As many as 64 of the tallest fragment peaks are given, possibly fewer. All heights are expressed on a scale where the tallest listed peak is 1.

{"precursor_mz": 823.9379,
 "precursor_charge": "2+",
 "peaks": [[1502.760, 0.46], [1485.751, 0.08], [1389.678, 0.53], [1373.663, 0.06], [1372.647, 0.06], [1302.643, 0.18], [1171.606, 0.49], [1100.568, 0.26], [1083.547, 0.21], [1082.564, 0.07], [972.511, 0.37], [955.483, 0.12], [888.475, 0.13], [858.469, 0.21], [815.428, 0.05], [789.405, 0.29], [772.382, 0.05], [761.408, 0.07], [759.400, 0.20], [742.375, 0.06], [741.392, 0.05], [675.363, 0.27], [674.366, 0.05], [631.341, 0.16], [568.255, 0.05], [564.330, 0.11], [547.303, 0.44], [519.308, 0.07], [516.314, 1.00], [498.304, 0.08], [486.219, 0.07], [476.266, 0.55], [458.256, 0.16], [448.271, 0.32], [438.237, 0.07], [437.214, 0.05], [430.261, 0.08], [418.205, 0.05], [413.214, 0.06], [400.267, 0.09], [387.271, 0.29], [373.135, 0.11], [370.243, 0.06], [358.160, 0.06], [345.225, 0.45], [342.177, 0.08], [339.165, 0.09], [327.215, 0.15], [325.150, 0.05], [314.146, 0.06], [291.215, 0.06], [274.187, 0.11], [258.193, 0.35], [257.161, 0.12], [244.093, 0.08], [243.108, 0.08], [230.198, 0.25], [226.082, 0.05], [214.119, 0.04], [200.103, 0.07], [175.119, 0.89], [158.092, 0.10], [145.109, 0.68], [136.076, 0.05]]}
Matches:
1) (itraq4)-LSMAQNVQDELVR (0.99)
Mods: an iTRAQ 4-plex tag on the N-terminus; Calculated mass: 1645.8579 Da; Share of listed intensity explained: 88%; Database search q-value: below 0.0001; Protein's organism: Mus musculus; Observed mass: 1645.861 Da; Stretches of unproven order: none
Fragment assignments: 175.119 is y1, 274.187 is y2, 387.271 is y3, 516.314 is y4, 631.341 is y5, 759.400 is y6, 858.469 is y7, 972.511 is y8, 1100.568 is y9, 1171.606 is y10, 1302.643 is y11, 1389.678 is y12, 258.193 is b1, 345.225 is b2, 476.266 is b3, 547.303 is b4, 675.363 is b5, 789.405 is b6, 888.475 is b7, 158.092 is y1-NH3, 257.161 is y2-NH3, 370.243 is y3-NH3, 498.304 is y4-H2O, 741.392 is y6-H2O, 742.375 is y6-NH3, 955.483 is y8-NH3, 1082.564 is y9-H2O, 1083.547 is y9-NH3, 1372.647 is y12-NH3, 327.215 is b2-H2O, 458.256 is b3-H2O, 772.382 is b6-NH3, 230.198 is a1, 448.271 is a3, 519.308 is a4, 761.408 is a6, 815.428 is parent-NH3++, 200.103 is internal AQ, 214.119 is internal NV, 243.108 is internal QN, 244.093 is internal QD, 314.146 is internal AQN, 342.177 is internal QNV, 358.160 is internal DEL, 373.135 is internal QDE, 413.214 is internal AQNV, 486.219 is internal QDEL, 145.109 is tag ion

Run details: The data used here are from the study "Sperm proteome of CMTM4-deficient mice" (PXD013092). The sample material stems from Mus musculus. The sample: material: sperm; itraq mix: Cmtm4 knockout and wild type. Peptides were produced with trypsin as the protease. Analysis was carried out on Q Exactive.